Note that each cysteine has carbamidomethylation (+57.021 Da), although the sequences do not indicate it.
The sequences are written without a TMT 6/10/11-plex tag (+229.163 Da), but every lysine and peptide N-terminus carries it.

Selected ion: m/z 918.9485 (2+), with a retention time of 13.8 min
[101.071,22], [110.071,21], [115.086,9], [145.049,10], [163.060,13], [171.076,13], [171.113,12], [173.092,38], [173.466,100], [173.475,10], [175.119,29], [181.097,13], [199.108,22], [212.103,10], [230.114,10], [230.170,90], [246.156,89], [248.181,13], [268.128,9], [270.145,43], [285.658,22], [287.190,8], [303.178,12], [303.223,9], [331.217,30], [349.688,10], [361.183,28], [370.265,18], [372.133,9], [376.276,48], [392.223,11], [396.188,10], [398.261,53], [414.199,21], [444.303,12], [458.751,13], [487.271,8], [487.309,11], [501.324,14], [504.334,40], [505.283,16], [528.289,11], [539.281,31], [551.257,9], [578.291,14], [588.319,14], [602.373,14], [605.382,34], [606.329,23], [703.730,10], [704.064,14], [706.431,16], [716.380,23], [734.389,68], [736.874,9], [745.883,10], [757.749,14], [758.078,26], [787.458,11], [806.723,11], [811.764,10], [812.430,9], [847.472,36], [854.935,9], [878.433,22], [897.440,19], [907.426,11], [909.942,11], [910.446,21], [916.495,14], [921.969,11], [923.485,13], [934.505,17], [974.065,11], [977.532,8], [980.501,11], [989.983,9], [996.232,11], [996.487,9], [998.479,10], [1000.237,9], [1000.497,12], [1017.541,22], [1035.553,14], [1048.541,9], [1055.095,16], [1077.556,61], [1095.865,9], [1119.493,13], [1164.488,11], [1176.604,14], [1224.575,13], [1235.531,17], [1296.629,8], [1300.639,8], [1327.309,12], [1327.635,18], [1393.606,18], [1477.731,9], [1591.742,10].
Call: TLGTAGGSSSQGGADDAR
Assignment confidence: 99%
Formula: C69[13C]4H122N23[15N]O31
Matched intensity: 24%
Cleavages seen: 11 of 17
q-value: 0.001
Taxon: Chaetomium thermophilum
Residues the ladder does not order: G12-D15
Explained peaks: imm(Q) (101.071) | y1+ (175.119) | whole tag (230.170) | y2+ (246.156) | a1+ (303.223) | b1+ (331.217) | y3+ (361.183) | b2+ (444.303) | b3+ (501.324) | b4+ (602.373) | b7+ (787.458) | parent-H2O++ (909.942) | parent-NH3++ (910.446) | b10+ (1048.541) | y13+ (1164.488) | b11+ (1176.604) | y14+ (1235.531) | y16+ (1393.606) | b16+ (1591.742)

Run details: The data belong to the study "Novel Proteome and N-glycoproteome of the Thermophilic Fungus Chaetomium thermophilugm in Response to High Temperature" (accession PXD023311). Taxonomy: Thermochaetoides thermophila. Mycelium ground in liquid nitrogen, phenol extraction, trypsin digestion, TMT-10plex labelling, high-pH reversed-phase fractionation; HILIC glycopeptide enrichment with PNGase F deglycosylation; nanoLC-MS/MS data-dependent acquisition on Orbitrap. The sample: strain: CGMCC 3.17990; material: mycelium; medium: CCM medium; time: 3 days growth; temperature: 30, 50 and 55 °C mixed in one TMT set; fraction: 3. Cleavage enzyme: trypsin. The fragmentation method was HCD, and the measurements were made on Q Exactive Plus.